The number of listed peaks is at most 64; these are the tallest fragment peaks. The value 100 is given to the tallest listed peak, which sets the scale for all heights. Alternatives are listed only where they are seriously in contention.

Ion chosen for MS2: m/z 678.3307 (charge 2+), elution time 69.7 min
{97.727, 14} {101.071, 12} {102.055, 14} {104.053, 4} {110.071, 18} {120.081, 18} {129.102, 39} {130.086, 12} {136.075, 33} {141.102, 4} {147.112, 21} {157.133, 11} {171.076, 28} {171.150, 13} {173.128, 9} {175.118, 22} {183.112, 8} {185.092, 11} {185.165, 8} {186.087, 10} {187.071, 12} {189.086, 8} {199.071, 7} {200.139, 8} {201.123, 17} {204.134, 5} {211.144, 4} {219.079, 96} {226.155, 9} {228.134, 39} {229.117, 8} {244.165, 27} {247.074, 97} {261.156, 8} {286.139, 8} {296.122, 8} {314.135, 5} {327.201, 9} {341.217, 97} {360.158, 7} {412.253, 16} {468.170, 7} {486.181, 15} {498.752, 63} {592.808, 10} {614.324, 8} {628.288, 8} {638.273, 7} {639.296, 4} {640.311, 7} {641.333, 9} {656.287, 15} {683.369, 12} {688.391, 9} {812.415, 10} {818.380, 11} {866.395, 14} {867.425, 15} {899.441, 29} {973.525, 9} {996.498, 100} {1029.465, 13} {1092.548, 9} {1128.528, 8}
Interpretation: DMLPSEGDVAPPK
Est. probability: 99%
Alternative assignments: n/a
Formula: C58H94N14O21S; Explained intensity: 61%; Cleavages seen: 9 of 12; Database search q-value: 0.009; Residues the ladder does not order: D1-M2, G7-V9
Peak labels: 147.112 is y1 +K, 244.165 is y2 +P, 341.217 is y3 +P, 412.253 is y4 +A, 683.369 is y7 +GDV, 812.415 is y8 +E, 899.441 is y9 +S, 996.498 is y10 +P, 498.752 is y10^2, 247.074 is b2 +DM, 360.158 is b3 +L, 129.102 is y1-18, 130.086 is y1-17, 226.155 is y2-18, 1092.548 is y11-17, 219.079 is a2, 185.092 is PS internal, 187.071 is EG internal, 211.144 is LP internal, 286.139 is DVA internal, 296.122 is PSE-18 internal, 314.135 is PSE internal, 486.181 is PSEGD internal, 102.055 is E immonium, 104.053 is M immonium

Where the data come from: The sample under study is from Mus musculus. Conditions of this sample: material: whole brain; genotype: wild type (Grb2 fl/fl control). The digestion used trypsin. Peptides were fragmented with HCD and the spectra were recorded on Q Exactive Plus.